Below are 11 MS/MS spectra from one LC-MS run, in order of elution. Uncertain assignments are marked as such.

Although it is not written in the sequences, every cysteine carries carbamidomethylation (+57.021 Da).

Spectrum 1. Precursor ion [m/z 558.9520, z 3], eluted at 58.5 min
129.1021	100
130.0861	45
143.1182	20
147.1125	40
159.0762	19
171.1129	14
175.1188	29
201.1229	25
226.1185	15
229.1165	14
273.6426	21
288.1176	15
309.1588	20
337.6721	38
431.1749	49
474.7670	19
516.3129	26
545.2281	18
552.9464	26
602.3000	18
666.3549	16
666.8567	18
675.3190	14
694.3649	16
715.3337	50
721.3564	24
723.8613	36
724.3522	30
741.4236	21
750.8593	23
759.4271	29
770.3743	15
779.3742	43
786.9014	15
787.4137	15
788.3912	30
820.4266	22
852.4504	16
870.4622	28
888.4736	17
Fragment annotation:
147.1125,y1
602.3000,y10²⁺
666.3549,y11²⁺
723.8613,y12²⁺
788.3912,y13²⁺
229.1165,b2
431.1749,b7²⁺
545.2281,b9²⁺
715.3337,b12²⁺
129.1021,y1-H2O
130.0861,y1-NH3
779.3742,y13-H2O²⁺
201.1229,a2
552.9464,precursor-H2O³⁺
666.8567,y11²⁺+i
Peptide call: VEDKHVDVEIINVK with a calcium ion in place of two protons (+37.947 Da) (unlocalised) (confidence 90%)

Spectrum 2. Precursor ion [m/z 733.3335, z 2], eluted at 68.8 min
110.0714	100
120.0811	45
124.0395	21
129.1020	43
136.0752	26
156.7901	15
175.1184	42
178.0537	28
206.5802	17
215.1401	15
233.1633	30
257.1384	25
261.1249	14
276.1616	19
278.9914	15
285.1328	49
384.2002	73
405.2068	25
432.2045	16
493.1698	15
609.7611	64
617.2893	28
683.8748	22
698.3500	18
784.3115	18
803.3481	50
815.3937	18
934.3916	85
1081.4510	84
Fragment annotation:
175.1184,y1
276.1616,y2
405.2068,y3
617.2893,y5
803.3481,y7
934.3916,y8
1081.4510,y9
609.7611,y10²⁺
384.2002,b3
257.1384,internal FH-CO
285.1328,internal FH
110.0714,imm(H)
120.0811,imm(F)
Peptide call: VFHFMGEPDETR picked at isotope +1 (confidence 99%)

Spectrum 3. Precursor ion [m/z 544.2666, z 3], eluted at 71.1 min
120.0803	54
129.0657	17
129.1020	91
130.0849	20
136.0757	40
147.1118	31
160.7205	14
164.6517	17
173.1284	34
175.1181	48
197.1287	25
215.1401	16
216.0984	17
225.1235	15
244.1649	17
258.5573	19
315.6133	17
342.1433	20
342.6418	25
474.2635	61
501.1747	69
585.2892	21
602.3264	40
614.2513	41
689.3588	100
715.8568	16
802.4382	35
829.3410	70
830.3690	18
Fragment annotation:
175.1181,y1
474.2635,y4
602.3264,y5
689.3588,y6
802.4382,y7
501.1747,b4
614.2513,b5
829.3410,b7
585.2892,y5-NH3
216.0984,internal SQ
Peptide call: M[Oxidation]NE[Dehydrated]QISQLSQGIER (confidence 80%)

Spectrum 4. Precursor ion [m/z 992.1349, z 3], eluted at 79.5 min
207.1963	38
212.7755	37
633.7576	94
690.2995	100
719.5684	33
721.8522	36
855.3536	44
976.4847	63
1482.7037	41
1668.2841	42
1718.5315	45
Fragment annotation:
976.4847,y8
633.7576,b11²⁺
690.2995,b12²⁺
Peptide call: HDHM[Oxidation]INTESANIIYNEVETDDKQLK picked at isotope +1 (confidence 40%); else HDHM[Oxidation]INTESANIIYN[Deamidated]EVETDDKQLK (confidence 20%)

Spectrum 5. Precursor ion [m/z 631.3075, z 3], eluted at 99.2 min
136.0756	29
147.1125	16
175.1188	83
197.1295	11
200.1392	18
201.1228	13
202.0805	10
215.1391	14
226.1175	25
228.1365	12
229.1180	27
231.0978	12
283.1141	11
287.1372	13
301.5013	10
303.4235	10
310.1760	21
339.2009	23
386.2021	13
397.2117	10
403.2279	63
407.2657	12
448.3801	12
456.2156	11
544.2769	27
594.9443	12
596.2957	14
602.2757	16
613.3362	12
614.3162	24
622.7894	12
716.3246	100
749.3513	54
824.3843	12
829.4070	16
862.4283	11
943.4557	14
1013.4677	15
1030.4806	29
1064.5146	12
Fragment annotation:
147.1125,y1
310.1760,y2
397.2117,y3
544.2769,y4
716.3246,y6
829.4070,y7
943.4557,y8
1030.4806,y9
602.2757,b5
749.3513,b6
862.4283,b7
1013.4677,y9-NH3
226.1175,b2-NH3
456.2156,b4-NH3
200.1392,internal NI-CO
201.1228,internal LS
202.0805,internal SN
228.1365,internal NI
231.0978,internal TE
136.0756,imm(Y)
Peptide call: NKTEEFLSNIGDFSYK (confidence 99%)

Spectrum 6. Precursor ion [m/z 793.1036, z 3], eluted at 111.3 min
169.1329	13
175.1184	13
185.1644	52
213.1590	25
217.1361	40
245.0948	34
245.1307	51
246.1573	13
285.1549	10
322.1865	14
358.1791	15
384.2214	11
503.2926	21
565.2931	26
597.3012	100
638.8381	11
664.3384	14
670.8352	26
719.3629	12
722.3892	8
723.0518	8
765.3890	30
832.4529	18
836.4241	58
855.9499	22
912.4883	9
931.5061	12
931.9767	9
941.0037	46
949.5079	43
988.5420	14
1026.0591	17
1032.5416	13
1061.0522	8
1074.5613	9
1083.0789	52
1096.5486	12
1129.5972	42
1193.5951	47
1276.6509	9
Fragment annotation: none made
Peptide call: unidentified

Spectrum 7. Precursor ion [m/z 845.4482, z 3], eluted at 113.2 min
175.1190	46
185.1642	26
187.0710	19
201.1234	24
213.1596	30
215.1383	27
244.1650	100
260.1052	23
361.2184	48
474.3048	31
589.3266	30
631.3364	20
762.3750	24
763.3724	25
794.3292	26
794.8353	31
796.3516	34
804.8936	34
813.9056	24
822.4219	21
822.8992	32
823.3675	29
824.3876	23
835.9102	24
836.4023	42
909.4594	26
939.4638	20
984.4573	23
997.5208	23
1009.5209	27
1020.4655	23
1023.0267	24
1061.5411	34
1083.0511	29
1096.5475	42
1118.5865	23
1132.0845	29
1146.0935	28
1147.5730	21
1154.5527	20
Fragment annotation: none made
Peptide call: unknown

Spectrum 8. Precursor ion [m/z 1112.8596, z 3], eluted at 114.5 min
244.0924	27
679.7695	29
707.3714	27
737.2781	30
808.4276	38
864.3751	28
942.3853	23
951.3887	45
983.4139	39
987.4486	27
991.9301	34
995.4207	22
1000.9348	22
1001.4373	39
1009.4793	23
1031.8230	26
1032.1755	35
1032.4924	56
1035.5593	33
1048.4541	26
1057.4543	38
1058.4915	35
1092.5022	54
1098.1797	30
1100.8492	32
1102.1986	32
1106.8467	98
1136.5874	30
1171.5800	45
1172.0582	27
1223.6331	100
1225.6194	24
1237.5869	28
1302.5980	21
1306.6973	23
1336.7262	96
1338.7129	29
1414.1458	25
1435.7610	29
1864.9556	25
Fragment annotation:
707.3714,y7
808.4276,y8
1035.5593,y10
1136.5874,y11
1223.6331,y12
1336.7262,y13
1171.5800,y21²⁺
1031.8230,y28³⁺
244.0924,b2
864.3751,b8
995.4207,b9
737.2781,b13²⁺
951.3887,b16²⁺
1000.9348,b17²⁺
1057.4543,b18²⁺
1302.5980,b12-H2O
942.3853,b16-H2O²⁺
991.9301,b17-H2O²⁺
1048.4541,b18-H2O²⁺
1106.8467,precursor-H2O³⁺
1001.4373,b17²⁺+i
Peptide call: ENPVASHEMPLDDWNKVISTNLTGAFLGSR with a calcium ion in place of two protons (+37.947 Da); the site is not settled (confidence 40%)

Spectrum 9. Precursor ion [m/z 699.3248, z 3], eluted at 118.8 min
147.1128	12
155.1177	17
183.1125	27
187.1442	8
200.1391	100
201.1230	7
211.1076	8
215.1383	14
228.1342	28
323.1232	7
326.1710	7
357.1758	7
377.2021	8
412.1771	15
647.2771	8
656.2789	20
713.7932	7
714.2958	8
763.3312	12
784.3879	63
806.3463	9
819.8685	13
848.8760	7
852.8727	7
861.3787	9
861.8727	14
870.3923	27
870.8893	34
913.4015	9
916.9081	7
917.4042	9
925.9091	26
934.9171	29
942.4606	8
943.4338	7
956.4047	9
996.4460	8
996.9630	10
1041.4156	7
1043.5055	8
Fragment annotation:
147.1128,y1
377.2021,y3
784.3879,y6
713.7932,y11²⁺
763.3312,y12²⁺
819.8685,y13²⁺
870.3923,y14²⁺
934.9171,y15²⁺
228.1342,b2
357.1758,b3
861.3787,y14-H2O²⁺
861.8727,y14-NH3²⁺
925.9091,y15-H2O²⁺
211.1076,b2-NH3
806.3463,b7-NH3
200.1391,a2
187.1442,internal TL-CO
215.1383,internal TL
714.2958,y11²⁺+i
870.8893,y14²⁺+i
Peptide call: NLETLVDFVQDPYFTEK with a potassium ion in place of a proton (+37.956 Da) (unlocalised) (confidence 90%)

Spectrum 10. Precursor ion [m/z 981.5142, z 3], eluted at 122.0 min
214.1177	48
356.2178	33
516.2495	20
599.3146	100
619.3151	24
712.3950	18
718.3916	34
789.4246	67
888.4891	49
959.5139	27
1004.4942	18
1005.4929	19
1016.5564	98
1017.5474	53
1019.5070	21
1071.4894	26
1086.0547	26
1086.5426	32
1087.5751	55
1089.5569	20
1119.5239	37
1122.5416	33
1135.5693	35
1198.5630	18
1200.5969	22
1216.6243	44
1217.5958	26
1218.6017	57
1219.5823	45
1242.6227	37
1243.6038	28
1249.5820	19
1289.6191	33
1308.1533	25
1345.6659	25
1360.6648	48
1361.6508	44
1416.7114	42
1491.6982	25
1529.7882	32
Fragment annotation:
619.3151,y5
718.3916,y6
789.4246,y7
888.4891,y8
959.5139,y9
1016.5564,y10
1087.5751,y11
1216.6243,y12
1345.6659,y13
1416.7114,y14
1529.7882,y15
1086.0547,y21²⁺
1135.5693,y22²⁺
1242.6227,y24²⁺
1308.1533,y25²⁺
214.1177,b3
1218.6017,b25-H2O²⁺
Peptide call: GGVIMDVVNAEQAKIAEEAGAVAVMALER picked at isotope +1 (confidence 99%)

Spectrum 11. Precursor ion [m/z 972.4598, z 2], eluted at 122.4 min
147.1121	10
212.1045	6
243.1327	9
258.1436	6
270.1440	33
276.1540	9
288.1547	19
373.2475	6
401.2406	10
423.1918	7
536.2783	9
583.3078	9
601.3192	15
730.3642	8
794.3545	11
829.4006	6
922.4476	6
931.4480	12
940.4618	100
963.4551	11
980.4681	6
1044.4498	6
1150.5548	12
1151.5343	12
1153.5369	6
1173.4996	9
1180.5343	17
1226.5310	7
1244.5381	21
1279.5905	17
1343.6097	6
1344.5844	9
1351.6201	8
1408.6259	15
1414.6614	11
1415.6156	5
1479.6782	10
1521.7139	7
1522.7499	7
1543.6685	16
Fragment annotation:
147.1121,y1
276.1540,y2
423.1918,y3
536.2783,y4
794.3545,y6
1044.4498,y8
1173.4996,y9
1244.5381,y10
1343.6097,y11
1414.6614,y12
1543.6685,y13
288.1547,b3
401.2406,b4
601.3192,b6
1150.5548,b11
1279.5905,b12
1408.6259,b13
1521.7139,b14
258.1436,y2-H2O
730.3642,y6-CH4SO
1180.5343,y10-CH4SO
1226.5310,y10-H2O
1479.6782,y13-CH4SO
270.1440,b3-H2O
583.3078,b6-H2O
940.4618,precursor-CH4SO²⁺
963.4551,precursor-H2O²⁺
243.1327,internal IE
Peptide call: SSLIEAVAELDEELM[Oxidation]EK and a sodium ion in place of a proton (+21.982 Da), position not fixed by the fragments (confidence 90%)

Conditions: The sample comes from Bacillus atrophaeus ATCC 9372. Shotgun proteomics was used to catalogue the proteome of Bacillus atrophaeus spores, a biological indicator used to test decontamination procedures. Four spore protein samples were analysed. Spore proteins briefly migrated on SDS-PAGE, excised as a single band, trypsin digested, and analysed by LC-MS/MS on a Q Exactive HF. Sample details: strain: ATCC 9372; material: spores; extract: SDS-PAGE single band, trypsin digest. The digestion used trypsin. The mass spectrometer used for acquisition was Q Exactive HF.